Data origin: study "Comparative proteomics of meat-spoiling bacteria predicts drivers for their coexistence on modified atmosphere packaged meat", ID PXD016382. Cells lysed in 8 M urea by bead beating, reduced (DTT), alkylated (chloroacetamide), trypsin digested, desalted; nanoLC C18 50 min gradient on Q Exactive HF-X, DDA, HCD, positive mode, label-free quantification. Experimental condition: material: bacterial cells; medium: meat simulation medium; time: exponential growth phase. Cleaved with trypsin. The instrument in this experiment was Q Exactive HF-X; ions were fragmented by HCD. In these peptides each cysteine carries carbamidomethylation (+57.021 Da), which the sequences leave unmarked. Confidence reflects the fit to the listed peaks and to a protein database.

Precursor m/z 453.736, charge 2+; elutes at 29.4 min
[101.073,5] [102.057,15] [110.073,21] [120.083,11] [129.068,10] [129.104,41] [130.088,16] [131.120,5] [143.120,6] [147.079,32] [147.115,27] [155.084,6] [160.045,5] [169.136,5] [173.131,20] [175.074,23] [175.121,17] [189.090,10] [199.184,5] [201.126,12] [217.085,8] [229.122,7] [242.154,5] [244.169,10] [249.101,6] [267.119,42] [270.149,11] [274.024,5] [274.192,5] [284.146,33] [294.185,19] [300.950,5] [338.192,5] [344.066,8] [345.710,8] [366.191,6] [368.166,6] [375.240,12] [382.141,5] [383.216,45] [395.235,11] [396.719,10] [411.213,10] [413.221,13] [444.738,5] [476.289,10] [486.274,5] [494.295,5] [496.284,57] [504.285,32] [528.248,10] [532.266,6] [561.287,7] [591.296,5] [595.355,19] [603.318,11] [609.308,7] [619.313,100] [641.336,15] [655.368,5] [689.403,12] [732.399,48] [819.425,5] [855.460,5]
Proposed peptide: SSIDETVR
Estimated confidence: firm
Other candidates: nothing close
Modifications: none
Theoretical neutral mass: 905.4454 Da
Share of listed intensity explained: 32%
Bonds covered: 7 of 7
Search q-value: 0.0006
Observed mass: 905.457 Da
Stretches of unproven order: none
Marked peaks: 619.31 = y5, 732.40 = y6, 147.08 = a2, 504.29 = y4, 175.07 = b2, 175.12 = y1, 102.06 = immonium E, 375.24 = y3, 270.15 = b3-H2O, 819.43 = y7, 486.27 = y4-H2O, 274.19 = y2